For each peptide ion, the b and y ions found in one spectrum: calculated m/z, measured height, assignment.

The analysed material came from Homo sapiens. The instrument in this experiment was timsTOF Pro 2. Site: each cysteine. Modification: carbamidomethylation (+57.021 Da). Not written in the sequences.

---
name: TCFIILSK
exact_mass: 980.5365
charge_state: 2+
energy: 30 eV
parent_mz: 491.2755
mz_array: [234.14, 262.09, 347.23, 409.15, 460.31, 522.24, 573.40, 635.32, 720.47, 748.41, 880.50]
intensity_array: [59, 38, 49, 45, 53, 37, 51, 34, 100, 45, 54]
assignment: ["y2", "b2", "y3", "b3", "y4", "b4", "y5", "b5", "y6", "b6", "y7"]

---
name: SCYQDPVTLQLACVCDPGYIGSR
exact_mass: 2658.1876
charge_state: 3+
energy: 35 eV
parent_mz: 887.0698
mz_array: [248.07, 319.17, 432.26, 539.19, 595.32, 642.28, 654.22, 734.34, 749.39, 798.37, 850.34, 864.42, 905.43, 951.39, 1024.45, 1061.01, 1064.47, 1123.52, 1192.53, 1283.55]
intensity_array: [85, 58, 55, 32, 36, 64, 29, 44, 61, 70, 56, 56, 56, 43, 100, 55, 59, 36, 16, 6]
assignment: ["b2", "y3", "y4", "b4", "y5", "y11++", "b5", "y13++", "y7", "y14++", "b7", "y8", "y16++", "b8", "y9", "y19++", "b9", "y10", "b10", "y11"]

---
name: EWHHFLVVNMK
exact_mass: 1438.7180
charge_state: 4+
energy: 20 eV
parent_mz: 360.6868
mz_array: [278.15, 369.16, 392.20, 425.70, 453.19, 475.24, 491.26, 562.81, 590.25, 737.32, 850.40, 949.47]
intensity_array: [89, 80, 61, 61, 47, 57, 62, 60, 93, 53, 100, 31]
assignment: ["y2", "b5++", "y3", "b6++", "b3", "b7++", "y4", "y9++", "b4", "b5", "b6", "b7"]

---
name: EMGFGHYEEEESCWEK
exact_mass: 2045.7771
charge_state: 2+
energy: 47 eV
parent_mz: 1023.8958
mz_array: [659.26, 709.30, 822.32, 838.34, 967.38, 1080.41, 1209.45]
intensity_array: [26, 100, 33, 42, 28, 23, 41]
assignment: ["b6", "y5", "b7", "y6", "y7", "b9", "b10"]

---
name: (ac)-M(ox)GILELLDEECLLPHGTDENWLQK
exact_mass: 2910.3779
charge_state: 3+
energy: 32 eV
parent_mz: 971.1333
mz_array: [614.29, 662.82, 719.36, 775.90, 911.44, 932.45, 1227.58, 1361.60, 1361.67, 1437.71, 1550.80]
intensity_array: [51, 56, 100, 46, 37, 27, 25, 26, 25, 20, 28]
assignment: ["y10++", "y11++", "y12++", "y13++", "b15++", "y7", "y10", "b11", "y23++", "y12", "y13"]

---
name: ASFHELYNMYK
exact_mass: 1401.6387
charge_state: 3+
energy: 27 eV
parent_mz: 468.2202
mz_array: [310.18, 441.22, 443.20, 549.26, 555.26, 572.25, 666.31, 685.33, 718.32, 831.41, 960.45, 962.44, 1097.51]
intensity_array: [65, 51, 32, 100, 33, 25, 4, 10, 70, 46, 36, 42, 27]
assignment: ["y2", "y3", "b4", "y8++", "y4", "b5", "y10++", "b6", "y5", "y6", "y7", "b8", "y8"]

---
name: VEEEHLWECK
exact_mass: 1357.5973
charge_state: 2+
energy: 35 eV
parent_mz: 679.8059
mz_array: [307.14, 358.16, 436.19, 487.20, 622.27, 624.26, 735.35, 737.35, 872.41, 923.43, 1001.45, 1052.47, 1130.49, 1259.54]
intensity_array: [74, 96, 62, 28, 68, 61, 100, 59, 47, 34, 18, 45, 33, 26]
assignment: ["y2", "b3", "y3", "b4", "y4", "b5", "y5", "b6", "y6", "b7", "y7", "b8", "y8", "y9"]

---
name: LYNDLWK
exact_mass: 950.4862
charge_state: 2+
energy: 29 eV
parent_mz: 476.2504
mz_array: [333.19, 446.28, 506.22, 561.30, 675.35, 838.41]
intensity_array: [100, 59, 36, 82, 55, 23]
assignment: ["y2", "y3", "b4", "y4", "y5", "y6"]

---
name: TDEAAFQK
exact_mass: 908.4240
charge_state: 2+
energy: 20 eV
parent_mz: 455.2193
mz_array: [217.08, 275.17, 346.12, 417.16, 422.24, 493.28, 564.31, 635.27, 693.36, 763.33, 808.38]
intensity_array: [10, 30, 12, 8, 21, 20, 45, 11, 100, 27, 27]
assignment: ["b2", "y2", "b3", "b4", "y3", "y4", "y5", "b6", "y6", "b7", "y7"]